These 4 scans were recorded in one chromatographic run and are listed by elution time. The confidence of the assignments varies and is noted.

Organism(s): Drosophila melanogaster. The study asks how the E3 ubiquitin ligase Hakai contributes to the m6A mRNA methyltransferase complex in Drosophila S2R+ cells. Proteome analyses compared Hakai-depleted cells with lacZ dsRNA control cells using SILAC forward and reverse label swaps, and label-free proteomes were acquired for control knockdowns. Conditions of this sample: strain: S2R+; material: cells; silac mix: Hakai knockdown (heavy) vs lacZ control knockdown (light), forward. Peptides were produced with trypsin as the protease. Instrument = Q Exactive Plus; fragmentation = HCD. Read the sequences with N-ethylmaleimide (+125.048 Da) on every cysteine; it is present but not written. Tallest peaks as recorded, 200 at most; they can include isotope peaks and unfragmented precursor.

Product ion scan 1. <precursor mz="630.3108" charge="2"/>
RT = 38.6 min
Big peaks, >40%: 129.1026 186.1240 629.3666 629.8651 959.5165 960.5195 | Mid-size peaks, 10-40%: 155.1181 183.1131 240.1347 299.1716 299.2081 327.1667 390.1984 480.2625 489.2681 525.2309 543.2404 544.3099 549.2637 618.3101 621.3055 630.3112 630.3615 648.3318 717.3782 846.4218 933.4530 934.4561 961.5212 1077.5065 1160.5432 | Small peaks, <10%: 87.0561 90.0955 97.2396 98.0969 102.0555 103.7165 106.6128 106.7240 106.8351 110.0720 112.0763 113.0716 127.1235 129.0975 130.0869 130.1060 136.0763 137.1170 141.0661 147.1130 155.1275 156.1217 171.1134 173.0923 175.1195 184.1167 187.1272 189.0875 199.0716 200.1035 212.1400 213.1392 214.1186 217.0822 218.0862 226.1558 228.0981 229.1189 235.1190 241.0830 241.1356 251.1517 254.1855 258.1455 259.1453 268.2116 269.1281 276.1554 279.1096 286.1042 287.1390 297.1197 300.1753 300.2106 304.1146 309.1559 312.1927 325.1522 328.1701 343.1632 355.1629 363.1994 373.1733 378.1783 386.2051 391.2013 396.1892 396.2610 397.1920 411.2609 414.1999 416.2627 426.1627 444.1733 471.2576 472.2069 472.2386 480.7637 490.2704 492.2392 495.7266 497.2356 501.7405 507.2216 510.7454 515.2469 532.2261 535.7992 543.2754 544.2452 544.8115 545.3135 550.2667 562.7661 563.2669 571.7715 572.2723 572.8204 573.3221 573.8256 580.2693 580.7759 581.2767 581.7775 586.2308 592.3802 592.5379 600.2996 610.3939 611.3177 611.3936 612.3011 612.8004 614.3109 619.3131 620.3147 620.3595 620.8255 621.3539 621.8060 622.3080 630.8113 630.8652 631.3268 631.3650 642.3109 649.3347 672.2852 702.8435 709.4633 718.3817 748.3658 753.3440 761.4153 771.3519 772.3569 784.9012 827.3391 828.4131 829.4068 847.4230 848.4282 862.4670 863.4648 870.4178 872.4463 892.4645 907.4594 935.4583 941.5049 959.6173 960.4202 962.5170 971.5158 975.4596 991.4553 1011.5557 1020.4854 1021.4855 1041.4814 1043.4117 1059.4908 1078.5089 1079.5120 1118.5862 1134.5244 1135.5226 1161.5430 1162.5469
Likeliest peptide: [Delta:H(2)C(2)]-VGGSSEVEVNEK (confidence 0.70); alternatively something else (confidence 0.30)
Observed mass: 1258.607 Da
Annotation: 129.1026 y1-H2O, 186.1240 int(VN-CO), 183.1131 b2, 933.4530 y8, 717.3782 y6, 1077.5065 y10, 618.3101 y5, 240.1347 b3, 155.1181 a2, 327.1667 b4, 390.1984 y3, 630.3112 parent^2+, 846.4218 y7, 543.2404 b6, 489.2681 y4, 934.4561 y8 13C, 299.1716 a4, 621.3055 parent-H2O^2+, 525.2309 b6-H2O, 1078.5089 y10 13C, 1020.4854 y9, 630.8113 parent^2+ 13C, 147.1130 y1, 847.4230 y7 13C, 309.1559 b4-H2O, 718.3817 y6 13C, 396.1892 b5-H2O, 771.3519 b8, 217.0822 int(SE), 98.0969 a1, 130.1060 y1-H2O 13C, 619.3131 y5 13C, 621.8060 parent-H2O^2+ 13C, 276.1554 y2, 187.1272 int(VN-CO) 13C, 642.3109 b7, 544.2452 b6 13C, 373.1733 y3-NH3, 935.4583 y8 13C2, 490.2704 y4 13C, 1021.4855 y9 13C, 184.1167 b2 13C, 414.1999 b5, 391.2013 y3 13C, 1134.5244 y11, 600.2996 y5-H2O, 870.4178 b9, 828.4131 y7-H2O, 772.3569 b8 13C, 241.1356 b3 13C, 156.1217 a2 13C, 1059.4908 y10-H2O, 753.3440 b8-H2O, 130.0869 y1-NH3, 189.0875 int(SE-CO), 102.0555 E immonium, 1079.5120 y10 13C2, 214.1186 int(VN), 328.1701 b4 13C, 304.1146 int(SSE), 386.2051 a5, 515.2469 a6, 258.1455 y2-H2O, 472.2069 int(EVNE), 471.2576 y4-H2O, 622.3080 parent-H2O^2+ 13C2, 501.7405 y9-H2O^2+, 397.1920 b5-H2O 13C, 229.1189 int(EV), 199.0716 int(SE-H2O), 1135.5226 y11 13C, 286.1042 int(SSE-H2O), 87.0561 N immonium, 510.7454 y9^2+, 218.0862 int(SE) 13C, 212.1400 a3, 343.1632 int(EVN), 300.1753 a4 13C, 325.1522 int(EVN-H2O), 848.4282 y7 13C2, 614.3109 a7, 472.2386 y4-NH3

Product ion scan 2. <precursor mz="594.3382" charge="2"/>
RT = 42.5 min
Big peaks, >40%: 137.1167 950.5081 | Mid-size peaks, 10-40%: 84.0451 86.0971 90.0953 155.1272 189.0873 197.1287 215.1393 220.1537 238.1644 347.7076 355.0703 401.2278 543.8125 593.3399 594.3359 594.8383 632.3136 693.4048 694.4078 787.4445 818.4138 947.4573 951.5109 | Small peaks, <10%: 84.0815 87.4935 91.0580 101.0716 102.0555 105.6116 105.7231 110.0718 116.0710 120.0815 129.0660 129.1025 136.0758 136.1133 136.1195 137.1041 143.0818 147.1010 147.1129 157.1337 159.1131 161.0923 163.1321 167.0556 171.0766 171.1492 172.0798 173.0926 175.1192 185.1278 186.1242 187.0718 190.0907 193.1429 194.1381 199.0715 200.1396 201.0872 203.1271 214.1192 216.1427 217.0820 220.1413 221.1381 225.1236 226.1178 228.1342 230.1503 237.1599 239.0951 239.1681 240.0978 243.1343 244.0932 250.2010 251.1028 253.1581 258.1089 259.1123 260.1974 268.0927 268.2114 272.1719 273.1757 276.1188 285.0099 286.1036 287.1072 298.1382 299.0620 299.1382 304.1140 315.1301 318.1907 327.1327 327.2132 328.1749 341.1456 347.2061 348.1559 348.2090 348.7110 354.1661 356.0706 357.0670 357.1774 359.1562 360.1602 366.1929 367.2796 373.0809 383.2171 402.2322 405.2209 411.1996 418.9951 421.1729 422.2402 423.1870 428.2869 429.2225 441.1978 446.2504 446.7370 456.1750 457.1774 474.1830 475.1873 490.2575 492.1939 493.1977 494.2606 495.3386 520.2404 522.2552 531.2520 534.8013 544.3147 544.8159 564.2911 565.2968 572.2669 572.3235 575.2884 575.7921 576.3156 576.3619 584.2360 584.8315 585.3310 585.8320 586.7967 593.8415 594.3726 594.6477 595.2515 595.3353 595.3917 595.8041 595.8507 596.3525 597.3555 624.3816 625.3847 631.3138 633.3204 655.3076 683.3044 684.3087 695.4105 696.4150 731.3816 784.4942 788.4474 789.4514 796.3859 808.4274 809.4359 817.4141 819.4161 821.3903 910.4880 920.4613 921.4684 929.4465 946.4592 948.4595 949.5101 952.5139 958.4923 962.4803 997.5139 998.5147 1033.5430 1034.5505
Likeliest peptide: TK[Label:13C(6)15N(2)]YYEQVIK[Label:13C(6)15N(2)] (confidence 0.99)
Intensity explained: 45% | Protein: Tyrosine--tRNA ligase (TyrRS, Q9VV60) | Observed mass: 1186.662 Da
Annotation: 137.1167 y1-H2O, 950.5081 y7, 594.3359 parent^2+, 238.1644 b2, 951.5109 y7 13C, 787.4445 y6, 155.1272 y1, 594.8383 parent^2+ 13C, 86.0971 L/I immonium, 84.0451 E-H2O immonium, 543.8125 y8^2+, 220.1537 b2-H2O, 401.2278 b3, 102.0555 E immonium, 595.3353 parent^2+ 13C2, 268.2114 y2, 788.4474 y6 13C, 624.3816 y5, 952.5139 y7 13C2, 136.0758 Y immonium, 920.4613 b7, 495.3386 y4, 383.2171 b3-H2O, 585.3310 parent-H2O^2+, 584.2360 int(YYEQ), 544.3147 y8^2+ 13C, 520.2404 int(YEQV), 367.2796 y3, 1033.5430 b8, 585.8320 parent-H2O^2+ 13C, 421.1729 int(YEQ), 101.0716 Q immonium, 456.1750 int(YYE), 921.4684 b7 13C, 821.3903 b6, 221.1381 b2-NH3, 789.4514 y6 13C2, 402.2322 b3 13C, 357.1774 int(EQV), 625.3847 y5 13C, 544.8159 y8^2+ 13C2, 239.1681 b2 13C, 564.2911 b4, 411.1996 b6^2+, 1034.5505 b8 13C, 250.2010 y2-H2O

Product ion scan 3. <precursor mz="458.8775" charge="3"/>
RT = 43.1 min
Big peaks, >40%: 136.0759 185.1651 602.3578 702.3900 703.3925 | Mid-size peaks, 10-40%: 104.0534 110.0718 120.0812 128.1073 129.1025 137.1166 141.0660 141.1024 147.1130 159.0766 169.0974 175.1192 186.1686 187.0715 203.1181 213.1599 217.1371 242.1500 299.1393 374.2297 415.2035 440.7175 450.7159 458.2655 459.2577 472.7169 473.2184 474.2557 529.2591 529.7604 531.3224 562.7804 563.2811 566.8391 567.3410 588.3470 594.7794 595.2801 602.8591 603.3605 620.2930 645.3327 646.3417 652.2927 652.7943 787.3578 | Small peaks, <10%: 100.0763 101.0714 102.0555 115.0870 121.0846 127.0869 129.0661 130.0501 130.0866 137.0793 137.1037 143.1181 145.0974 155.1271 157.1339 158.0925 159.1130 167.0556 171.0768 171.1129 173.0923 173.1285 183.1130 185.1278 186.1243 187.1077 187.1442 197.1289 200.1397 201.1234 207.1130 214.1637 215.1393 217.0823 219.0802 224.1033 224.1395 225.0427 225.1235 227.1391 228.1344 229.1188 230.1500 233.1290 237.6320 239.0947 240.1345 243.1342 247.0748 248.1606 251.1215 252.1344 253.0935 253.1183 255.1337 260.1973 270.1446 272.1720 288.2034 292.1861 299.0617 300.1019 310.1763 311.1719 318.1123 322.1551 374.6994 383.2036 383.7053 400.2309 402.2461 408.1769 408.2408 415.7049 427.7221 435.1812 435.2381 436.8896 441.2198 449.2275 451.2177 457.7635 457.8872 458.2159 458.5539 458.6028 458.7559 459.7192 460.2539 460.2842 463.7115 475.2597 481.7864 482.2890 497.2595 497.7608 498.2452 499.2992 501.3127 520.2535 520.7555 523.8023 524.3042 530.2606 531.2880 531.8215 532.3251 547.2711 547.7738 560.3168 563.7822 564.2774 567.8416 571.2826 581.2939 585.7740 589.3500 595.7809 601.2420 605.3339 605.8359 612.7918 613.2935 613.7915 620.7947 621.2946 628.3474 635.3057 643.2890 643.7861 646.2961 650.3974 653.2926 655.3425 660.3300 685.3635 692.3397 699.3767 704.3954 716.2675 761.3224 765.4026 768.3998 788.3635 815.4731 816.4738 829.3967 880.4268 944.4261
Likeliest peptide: ADMIDHQQ[Deamidated]LM[Oxidation]R (confidence 0.50); alternatively ADMIDHQ[Deamidated]QLM[Oxidation]R (confidence 0.50)
Localization is not certain.
Protein: AT21416p (Past1, Q8T8W3) | Observed mass: 1373.611 Da
Annotation, taking the likeliest candidate: 594.7794 y9^2+, 175.1192 y1, 104.0534 M immonium, 159.0766 a2, 472.7169 y7^2+, 110.0718 H immonium, 529.2591 y8^2+, 187.0715 b2, 595.2801 y9^2+ 13C, 562.7804 y9-CH4SO^2+, 415.2035 y6^2+, 652.2927 y10^2+, 620.2930 y10-CH4SO^2+, 529.7604 y8^2+ 13C, 652.7943 y10^2+ 13C, 440.7175 y7-CH4SO^2+, 563.2811 y9-CH4SO^2+ 13C, 473.2184 y7^2+ 13C, 497.2595 y8-CH4SO^2+, 692.3397 y5, 620.7947 y10-CH4SO^2+ 13C, 415.7049 y6^2+ 13C, 383.2036 y6-CH4SO^2+, 595.7809 y9^2+ 13C2, 944.4261 y7, 463.7115 y7-H2O^2+, 880.4268 y7-CH4SO, 653.2926 y10^2+ 13C2, 563.7822 y9-CH4SO^2+ 13C2, 643.2890 y10-H2O^2+, 101.0714 Q immonium, 530.2606 y8^2+ 13C2, 643.7861 y10-H2O^2+ 13C, 435.2381 y3, 383.7053 y6-CH4SO^2+ 13C, 497.7608 y8-CH4SO^2+ 13C, 621.2946 y10-CH4SO^2+ 13C2, 765.4026 y6-CH4SO, 441.2198 y7-CH4SO^2+ 13C, 520.7555 y8-H2O^2+ 13C, 318.1123 b3, 585.7740 y9-H2O^2+, 322.1551 y2, 520.2535 y8-H2O^2+, 300.1019 b3-H2O, 829.3967 y6, 158.0925 y1-NH3

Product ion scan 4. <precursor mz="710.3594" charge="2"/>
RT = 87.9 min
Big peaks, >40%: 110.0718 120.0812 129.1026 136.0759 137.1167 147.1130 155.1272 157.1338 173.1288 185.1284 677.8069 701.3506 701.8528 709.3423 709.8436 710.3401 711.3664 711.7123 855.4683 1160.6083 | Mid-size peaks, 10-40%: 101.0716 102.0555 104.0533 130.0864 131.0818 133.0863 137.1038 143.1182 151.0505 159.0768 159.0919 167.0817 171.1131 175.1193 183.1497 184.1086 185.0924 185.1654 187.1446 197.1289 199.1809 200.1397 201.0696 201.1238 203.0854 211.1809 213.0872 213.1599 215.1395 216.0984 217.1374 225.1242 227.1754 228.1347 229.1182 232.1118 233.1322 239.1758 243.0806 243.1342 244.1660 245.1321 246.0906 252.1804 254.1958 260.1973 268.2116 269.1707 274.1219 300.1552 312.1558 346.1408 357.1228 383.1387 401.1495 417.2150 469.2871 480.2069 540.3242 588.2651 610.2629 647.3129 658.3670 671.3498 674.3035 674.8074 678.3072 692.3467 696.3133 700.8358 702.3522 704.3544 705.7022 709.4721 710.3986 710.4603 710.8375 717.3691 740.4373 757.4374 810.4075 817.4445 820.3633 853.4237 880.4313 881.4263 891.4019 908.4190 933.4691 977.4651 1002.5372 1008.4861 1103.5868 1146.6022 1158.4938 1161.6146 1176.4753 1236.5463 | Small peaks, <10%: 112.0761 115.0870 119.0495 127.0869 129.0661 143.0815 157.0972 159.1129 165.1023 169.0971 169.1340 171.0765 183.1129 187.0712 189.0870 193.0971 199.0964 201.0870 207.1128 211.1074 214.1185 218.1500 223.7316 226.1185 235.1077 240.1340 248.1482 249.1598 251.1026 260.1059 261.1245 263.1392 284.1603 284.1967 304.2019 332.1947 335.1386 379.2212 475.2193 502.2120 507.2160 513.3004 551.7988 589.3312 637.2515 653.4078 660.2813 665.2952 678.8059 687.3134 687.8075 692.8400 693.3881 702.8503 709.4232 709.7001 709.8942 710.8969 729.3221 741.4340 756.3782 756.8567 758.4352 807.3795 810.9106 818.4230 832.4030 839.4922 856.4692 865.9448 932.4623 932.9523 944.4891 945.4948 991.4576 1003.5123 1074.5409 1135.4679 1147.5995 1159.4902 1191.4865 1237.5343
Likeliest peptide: QMGTFDSIASQVK[Label:13C(6)15N(2)] (confidence 0.99)
Intensity explained: 22% | Protein: Signal recognition particle receptor subunit alpha homolog (SrpRalpha, Q9U5L1) | Observed mass: 1418.704 Da
Annotation: 701.3506 parent-H2O^2+, 120.0812 F immonium, 137.1167 y1-H2O, 701.8528 parent-H2O^2+ 13C, 155.1272 y1, 1160.6083 y11, 855.4683 y8, 740.4373 y7, 540.3242 y5, 1002.5372 y9, 101.0716 a1, 702.3522 parent-H2O^2+ 13C2, 232.1118 a2, 401.1495 b4-NH3, 469.2871 y4, 1103.5868 y10, 1161.6146 y11 13C, 254.1958 y2, 104.0533 M immonium, 243.0806 b2-NH3, 856.4692 y8 13C, 260.1059 b2, 653.4078 y6, 741.4340 y7 13C, 702.8503 parent-H2O^2+ 13C3